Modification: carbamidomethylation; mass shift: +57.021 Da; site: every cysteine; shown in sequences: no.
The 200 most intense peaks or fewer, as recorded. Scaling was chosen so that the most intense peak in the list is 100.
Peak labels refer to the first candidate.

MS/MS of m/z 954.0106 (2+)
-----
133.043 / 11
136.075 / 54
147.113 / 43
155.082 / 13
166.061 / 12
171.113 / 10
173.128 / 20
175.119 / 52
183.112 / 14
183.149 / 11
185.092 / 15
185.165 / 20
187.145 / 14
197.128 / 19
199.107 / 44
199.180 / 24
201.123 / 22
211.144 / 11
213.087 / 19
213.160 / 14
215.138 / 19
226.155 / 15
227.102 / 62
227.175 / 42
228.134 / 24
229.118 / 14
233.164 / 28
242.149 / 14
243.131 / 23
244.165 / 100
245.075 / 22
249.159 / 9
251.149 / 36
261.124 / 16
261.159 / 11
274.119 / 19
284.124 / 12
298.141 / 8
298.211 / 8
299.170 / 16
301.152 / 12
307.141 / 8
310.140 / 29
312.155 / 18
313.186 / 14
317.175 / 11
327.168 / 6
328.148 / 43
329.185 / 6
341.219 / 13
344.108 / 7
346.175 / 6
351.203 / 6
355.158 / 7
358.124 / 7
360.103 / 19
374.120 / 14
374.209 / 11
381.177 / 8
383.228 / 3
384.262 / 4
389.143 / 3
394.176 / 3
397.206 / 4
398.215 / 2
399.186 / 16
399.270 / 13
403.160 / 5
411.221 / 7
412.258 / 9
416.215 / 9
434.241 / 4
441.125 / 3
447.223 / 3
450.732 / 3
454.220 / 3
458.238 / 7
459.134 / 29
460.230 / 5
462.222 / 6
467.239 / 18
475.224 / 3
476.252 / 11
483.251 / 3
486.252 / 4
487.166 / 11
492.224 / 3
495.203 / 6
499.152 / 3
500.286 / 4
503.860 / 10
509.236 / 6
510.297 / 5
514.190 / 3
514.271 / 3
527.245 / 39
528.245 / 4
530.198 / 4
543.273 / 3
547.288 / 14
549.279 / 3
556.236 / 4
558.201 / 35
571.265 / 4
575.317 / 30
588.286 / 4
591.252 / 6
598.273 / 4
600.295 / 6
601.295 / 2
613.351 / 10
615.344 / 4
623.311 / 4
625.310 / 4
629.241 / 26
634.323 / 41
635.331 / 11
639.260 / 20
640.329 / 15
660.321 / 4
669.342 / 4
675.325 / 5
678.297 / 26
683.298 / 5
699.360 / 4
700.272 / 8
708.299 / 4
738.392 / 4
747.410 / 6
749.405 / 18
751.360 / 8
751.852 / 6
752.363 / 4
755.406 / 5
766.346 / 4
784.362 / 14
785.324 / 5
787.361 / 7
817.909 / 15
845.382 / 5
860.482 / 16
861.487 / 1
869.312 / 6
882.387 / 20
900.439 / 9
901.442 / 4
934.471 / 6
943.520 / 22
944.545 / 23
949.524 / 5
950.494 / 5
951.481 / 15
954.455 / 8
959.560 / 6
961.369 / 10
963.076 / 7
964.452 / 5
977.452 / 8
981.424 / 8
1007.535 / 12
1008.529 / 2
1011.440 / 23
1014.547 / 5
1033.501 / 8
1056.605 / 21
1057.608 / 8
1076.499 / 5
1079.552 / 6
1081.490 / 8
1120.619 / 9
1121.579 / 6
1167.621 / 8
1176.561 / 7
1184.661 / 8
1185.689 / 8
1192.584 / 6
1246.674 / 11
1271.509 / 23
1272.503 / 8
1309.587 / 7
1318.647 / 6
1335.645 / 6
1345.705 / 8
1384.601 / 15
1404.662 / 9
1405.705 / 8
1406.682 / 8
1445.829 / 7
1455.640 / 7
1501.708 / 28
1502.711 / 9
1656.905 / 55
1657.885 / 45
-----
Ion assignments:
* 147.113 = y1
* 226.155 = y2-18
* 233.164 = a2
* 244.165 = y2
* 261.159 = b2
* 458.238 = y4-18
* 476.252 = y4
* 547.288 = y5
* 634.323 = y6
* 635.331 = y6 M+1
* 747.410 = y7
* 860.482 = y8
* 861.487 = y8 M+1
* 943.520 = y9-64
* 1007.535 = y9
* 1008.529 = y9 M+1
* 1056.605 = y10-64
* 1057.608 = y10-64 M+1
* 1120.619 = y10
* 1184.661 = y11-64
Best candidate: FLPETAQIM[+15.9949]LLSATMPK, probability 0.90
Calculated mass: 1905.9944 Da
Error: +6.4 ppm
Intensity explained: 16%
Protein: RNA helicase (G4LXB6)
Protein's organism: Schistosoma mansoni
Residues the ladder does not order: F1-L2, P3-Q7, T14-M15
Probable second peptide in the scan: LLVQAIMEEGFSEDEAK/2 at m/z 954.97, with b2 227.175, y4 462.222, y6 678.297, y8 882.387, y11 1271.509

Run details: The sample was obtained from Schistosoma mansoni. Experimental condition: material: male head; time: adult, 45 days after mouse infection; sex: male. For digestion, trypsin was used.